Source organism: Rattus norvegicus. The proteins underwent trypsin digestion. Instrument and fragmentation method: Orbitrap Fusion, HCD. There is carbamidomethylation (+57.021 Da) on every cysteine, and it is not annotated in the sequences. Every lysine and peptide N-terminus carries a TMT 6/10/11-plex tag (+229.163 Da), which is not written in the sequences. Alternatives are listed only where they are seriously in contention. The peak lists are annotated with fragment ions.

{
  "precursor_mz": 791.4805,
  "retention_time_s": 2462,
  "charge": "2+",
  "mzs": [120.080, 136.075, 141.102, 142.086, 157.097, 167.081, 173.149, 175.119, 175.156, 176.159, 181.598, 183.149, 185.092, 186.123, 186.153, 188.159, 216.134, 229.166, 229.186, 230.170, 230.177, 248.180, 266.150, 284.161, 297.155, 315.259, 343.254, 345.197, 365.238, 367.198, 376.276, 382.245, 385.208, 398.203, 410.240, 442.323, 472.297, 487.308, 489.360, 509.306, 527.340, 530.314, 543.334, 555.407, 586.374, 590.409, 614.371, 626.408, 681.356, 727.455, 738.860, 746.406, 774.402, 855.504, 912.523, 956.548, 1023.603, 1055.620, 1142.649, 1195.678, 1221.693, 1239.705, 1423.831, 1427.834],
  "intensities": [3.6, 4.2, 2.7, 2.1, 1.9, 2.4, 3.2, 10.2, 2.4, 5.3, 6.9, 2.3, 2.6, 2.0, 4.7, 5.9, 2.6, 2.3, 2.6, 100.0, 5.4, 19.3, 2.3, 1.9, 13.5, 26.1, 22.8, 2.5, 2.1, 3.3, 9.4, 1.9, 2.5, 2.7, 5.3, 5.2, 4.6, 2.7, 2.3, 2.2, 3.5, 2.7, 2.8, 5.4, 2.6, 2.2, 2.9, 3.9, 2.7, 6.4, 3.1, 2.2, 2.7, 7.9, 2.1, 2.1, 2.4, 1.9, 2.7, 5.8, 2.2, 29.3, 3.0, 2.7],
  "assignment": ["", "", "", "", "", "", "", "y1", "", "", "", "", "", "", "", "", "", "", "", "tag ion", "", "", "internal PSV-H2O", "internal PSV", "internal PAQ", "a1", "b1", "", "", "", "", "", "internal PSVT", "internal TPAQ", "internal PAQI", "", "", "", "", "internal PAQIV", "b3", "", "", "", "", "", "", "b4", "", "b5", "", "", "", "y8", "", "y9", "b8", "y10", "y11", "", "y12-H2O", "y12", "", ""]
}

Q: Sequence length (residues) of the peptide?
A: 13 amino acid residues.

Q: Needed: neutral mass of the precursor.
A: Neutral mass: 1580.946 Da; formula: (m/z − 1.00728) × 2.

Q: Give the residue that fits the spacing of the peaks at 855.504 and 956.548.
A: The step is 101.044; threonine (T) has residue mass 101.048 and matches it.

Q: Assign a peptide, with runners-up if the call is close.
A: {"LPSVTPAQIVTAR": "firm"}

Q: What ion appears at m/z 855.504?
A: Identity of m/z 855.504: y8 - the last 8 residues (PAQIVTAR), charge 1+.

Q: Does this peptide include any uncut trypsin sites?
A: No, none.

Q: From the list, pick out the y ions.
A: y1, y8, y9, y10, y11 and y12.

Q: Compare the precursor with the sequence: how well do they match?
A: The computed m/z is 791.4799; the error is therefore +0.7 ppm.